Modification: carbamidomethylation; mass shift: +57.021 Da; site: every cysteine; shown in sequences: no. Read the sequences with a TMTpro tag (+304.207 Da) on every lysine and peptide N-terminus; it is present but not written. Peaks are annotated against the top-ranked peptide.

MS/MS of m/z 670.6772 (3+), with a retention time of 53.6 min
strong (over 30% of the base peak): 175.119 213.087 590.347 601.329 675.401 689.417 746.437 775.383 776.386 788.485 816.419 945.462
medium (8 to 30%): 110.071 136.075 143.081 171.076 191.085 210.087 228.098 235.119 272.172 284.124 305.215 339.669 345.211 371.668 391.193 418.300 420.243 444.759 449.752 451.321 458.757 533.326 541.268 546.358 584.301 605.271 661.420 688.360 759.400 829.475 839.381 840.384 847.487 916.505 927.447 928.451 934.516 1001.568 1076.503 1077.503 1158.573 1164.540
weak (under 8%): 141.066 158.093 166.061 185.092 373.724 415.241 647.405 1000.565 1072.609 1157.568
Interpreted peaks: 175.12 (y1) | 391.19 (y3) | 601.33 (y5) | 688.36 (y6) | 759.40 (y7) | 816.42 (y8) | 945.46 (y9) | 1076.50 (y10) | 420.24 (b1) | 533.33 (b2) | 590.35 (b3) | 689.42 (b4) | 746.44 (b5) | 847.49 (b6) | 934.52 (b7) | 158.09 (y1-NH3) | 584.30 (y5-NH3) | 927.45 (y9-H2O) | 829.48 (b6-H2O) | 916.51 (b7-H2O) | 661.42 (a4) | 185.09 (int SP) | 305.22 (tag ion) | 1077.50 (y10 13C)
Sequence: DLGVGTSMEGASPLSER
Assignment confidence: high
Competing matches: none close
Matched intensity: 48%
Cleavages seen: 14 of 16
From protein: Fanconi anemia group E protein (FANCE, Q9HB96)
Protein's organism: Homo sapiens
Residues the ladder does not order: P13-L14, S15-E16
Likely also present: LQELPDAVPHGEM[Oxidation]PR [z=3] - 272.17 (y2) | 546.36 (b2) | 605.27 (y5) | 675.40 (b3) | 788.49 (b4) | 839.38 (y7) | 1000.57 (b6)

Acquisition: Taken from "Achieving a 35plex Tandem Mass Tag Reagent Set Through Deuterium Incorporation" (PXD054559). Derived from Homo sapiens. Sample details: material: cells. Digestion of the proteins employed trypsin. Spectra were acquired by HCD fragmentation.